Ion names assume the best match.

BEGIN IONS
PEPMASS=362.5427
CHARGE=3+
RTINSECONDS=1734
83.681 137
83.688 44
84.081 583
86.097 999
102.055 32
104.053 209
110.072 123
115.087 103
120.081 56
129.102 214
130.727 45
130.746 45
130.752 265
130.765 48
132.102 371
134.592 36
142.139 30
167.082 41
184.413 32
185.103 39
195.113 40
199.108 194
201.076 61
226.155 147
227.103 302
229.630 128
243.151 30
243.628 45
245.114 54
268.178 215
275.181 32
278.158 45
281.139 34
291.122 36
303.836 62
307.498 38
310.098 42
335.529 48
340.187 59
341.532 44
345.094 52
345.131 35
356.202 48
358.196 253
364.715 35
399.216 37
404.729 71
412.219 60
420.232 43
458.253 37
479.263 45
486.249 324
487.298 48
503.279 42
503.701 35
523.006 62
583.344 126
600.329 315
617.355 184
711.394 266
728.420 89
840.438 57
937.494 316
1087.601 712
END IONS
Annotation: y1 +L at 132.102, y3 +PE at 358.196, y5 +PK at 583.344, y8(2+) +RMS at 479.263, b4 at 503.279, b5 +P at 600.329, b6 +K at 728.420, b6(2+) at 364.715, y3-H2O at 340.187, b2-NH3 at 268.178, b2-NH3(2+) at 134.592, b3-NH3 at 399.216, b4-NH3 at 486.249, b4-NH3(2+) at 243.628, b6-NH3 at 711.394, b6-NH3(2+) at 356.202, b7-NH3(2+) at 404.729, b8-NH3 at 937.494, PE-CO internal at 199.108, PK internal at 226.155, PE internal at 227.103, imm. K-NH3 at 84.081, imm. L/I at 86.097, imm. E at 102.055, imm. M at 104.053
Best hit: KRMSPKPEL
Reliability: high, 99%
PTMs: none
Theoretical neutral mass: 1084.6063 Da
Matched intensity: 61%
Backbone bonds with an ion: 5 of 8
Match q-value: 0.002
Protein: Centrin-2 (CETN2, P41208)
Position in protein: 17-25
Species: Homo sapiens
Observed mass: 1084.606 Da
Order taken from the database: R2-S4, P7-E8

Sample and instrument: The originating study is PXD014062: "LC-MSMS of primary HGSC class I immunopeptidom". The sample was obtained from Homo sapiens. Recorded for this sample: material: ovarian tumor tissue; clinical group: high-grade serous ovarian carcinoma; extract: MHC class I immunoprecipitated peptides (W6/32). Digestion protocol: none (no protease). Measured on Q Exactive HF.